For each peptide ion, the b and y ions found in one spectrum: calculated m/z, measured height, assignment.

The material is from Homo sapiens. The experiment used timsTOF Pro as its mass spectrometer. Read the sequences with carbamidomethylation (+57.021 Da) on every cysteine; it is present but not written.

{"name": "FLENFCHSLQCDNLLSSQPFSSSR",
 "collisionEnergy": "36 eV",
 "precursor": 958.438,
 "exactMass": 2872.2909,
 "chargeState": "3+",
 "msms": [[261.1598,169,"b2"],[262.1510,217,"y2"],[340.6718,206,"y6++"],[349.1830,209,"y3"],[390.2024,113,"b3"],[404.7010,221,"y7++"],[436.2150,192,"y4"],[491.7331,146,"y9++"],[504.2453,83,"b4"],[518.2213,271,"b8++"],[548.2751,144,"y10++"],[583.2834,54,"y5"],[604.8171,150,"y11++"],[638.7926,136,"b10++"],[651.3137,75,"b5"],[661.8386,186,"y12++"],[680.3362,999,"y6"],[718.8079,125,"b11++"],[719.3521,96,"y13++"],[776.3214,177,"b12++"],[799.3674,100,"y14++"],[808.3948,415,"y7"],[811.3444,73,"b6"],[833.3428,323,"b13++"],[863.3967,63,"y15++"],[889.8849,309,"b14++"],[895.4268,254,"y8"],[946.4269,192,"b15++"],[948.4033,27,"b7"],[963.4547,117,"y17++"],[982.4589,782,"y9"],[989.9429,113,"b16++"],[1031.9841,217,"y18++"],[1033.4590,85,"b17++"],[1035.4353,106,"b8"],[1095.5430,148,"y10"],[1097.4883,104,"b18++"],[1111.9995,127,"y19++"],[1148.5193,100,"b9"],[1185.5337,102,"y20++"],[1208.6270,138,"y11"],[1219.5488,129,"b20++"],[1242.5552,100,"y21++"],[1263.0648,121,"b21++"],[1276.5779,52,"b10"],[1307.0764,58,"y22++"],[1322.6699,23,"y12"],[1350.0969,23,"b23++"],[1436.6085,23,"b11"],[1551.6355,21,"b12"]]}

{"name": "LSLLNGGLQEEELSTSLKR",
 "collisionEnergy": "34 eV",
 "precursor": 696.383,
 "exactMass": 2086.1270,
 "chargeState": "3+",
 "msms": [[416.2980,281,"y3"],[427.2915,359,"b4"],[503.3300,385,"y4"],[531.7931,490,"y9++"],[541.3344,65,"b5"],[604.3777,196,"y5"],[655.3774,340,"b7"],[660.3437,575,"y11++"],[691.4097,999,"y6"],[716.8857,529,"y12++"],[773.9072,424,"y14++"],[804.4938,444,"y7"],[830.9286,679,"y15++"],[887.4707,313,"y16++"],[933.5364,242,"y8"],[944.0128,353,"y17++"],[987.5287,503,"y18++"],[1062.5790,65,"y9"],[1191.6216,281,"y10"],[1319.6802,65,"y11"]]}

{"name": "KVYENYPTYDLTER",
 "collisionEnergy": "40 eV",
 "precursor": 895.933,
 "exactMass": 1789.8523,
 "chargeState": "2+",
 "msms": [[228.1707,269,"b2"],[391.2340,274,"b3"],[405.2092,193,"y3"],[518.2933,269,"y4"],[520.2766,379,"b4"],[633.3203,289,"y5"],[634.3195,133,"b5"],[796.3835,135,"y6"],[797.3828,331,"b6"],[894.4356,95,"b7"],[897.4312,999,"y7"],[994.4840,535,"y8"],[995.4833,391,"b8"],[1157.5474,133,"y9"],[1158.5466,88,"b9"],[1271.5902,108,"y10"],[1273.5735,135,"b10"],[1386.6576,75,"b11"],[1400.6328,98,"y11"],[1487.7053,25,"b12"],[1563.6962,128,"y12"],[1662.7646,95,"y13"]]}